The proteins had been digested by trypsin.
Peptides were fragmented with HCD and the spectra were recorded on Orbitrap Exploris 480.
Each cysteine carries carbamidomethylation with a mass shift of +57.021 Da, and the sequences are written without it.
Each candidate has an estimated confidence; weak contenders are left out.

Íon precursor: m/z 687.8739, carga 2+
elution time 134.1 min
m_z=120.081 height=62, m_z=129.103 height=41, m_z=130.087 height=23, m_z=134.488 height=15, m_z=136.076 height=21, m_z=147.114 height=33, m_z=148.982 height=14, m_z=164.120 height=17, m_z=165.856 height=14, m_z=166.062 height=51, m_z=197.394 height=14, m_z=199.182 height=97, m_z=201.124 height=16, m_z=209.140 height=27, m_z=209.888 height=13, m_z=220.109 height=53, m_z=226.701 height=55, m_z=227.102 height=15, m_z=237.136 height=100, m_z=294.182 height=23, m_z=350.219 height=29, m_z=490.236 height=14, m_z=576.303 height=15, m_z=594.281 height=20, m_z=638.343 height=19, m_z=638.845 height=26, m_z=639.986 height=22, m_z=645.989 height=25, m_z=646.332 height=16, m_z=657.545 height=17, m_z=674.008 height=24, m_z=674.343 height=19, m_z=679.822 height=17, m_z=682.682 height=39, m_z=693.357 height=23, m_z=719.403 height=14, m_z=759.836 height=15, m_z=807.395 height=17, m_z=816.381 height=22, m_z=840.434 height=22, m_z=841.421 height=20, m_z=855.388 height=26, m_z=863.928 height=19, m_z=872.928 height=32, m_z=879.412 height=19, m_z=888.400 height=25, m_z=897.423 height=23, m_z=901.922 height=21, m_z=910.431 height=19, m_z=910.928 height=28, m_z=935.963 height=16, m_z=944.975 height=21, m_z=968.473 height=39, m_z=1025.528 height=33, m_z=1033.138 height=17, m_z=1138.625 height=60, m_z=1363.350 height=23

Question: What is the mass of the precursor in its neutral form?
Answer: 1373.733 Da; that is (m/z − 1.00728) times 2.

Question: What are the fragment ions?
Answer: imm F (120.081) | y1-H2O (129.103) | y1-NH3 (130.087) | y1 (147.114) | a2 (209.140) | b2 (237.136) | y2 (294.182) | b3 (350.219) | b5 (594.281) | y10++ (638.343) | y10++ iso1 (638.845) | b6 (693.357) | b7 (840.434) | b8 (968.473) | y8 (1025.528) | y9 (1138.625)

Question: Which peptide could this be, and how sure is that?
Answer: VHLEDVFQLFK
Estimated confidence: 0.99

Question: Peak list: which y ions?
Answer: y1, y2, y8, y9 and y10.

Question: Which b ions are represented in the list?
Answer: b2, b3, b5, b6, b7 and b8.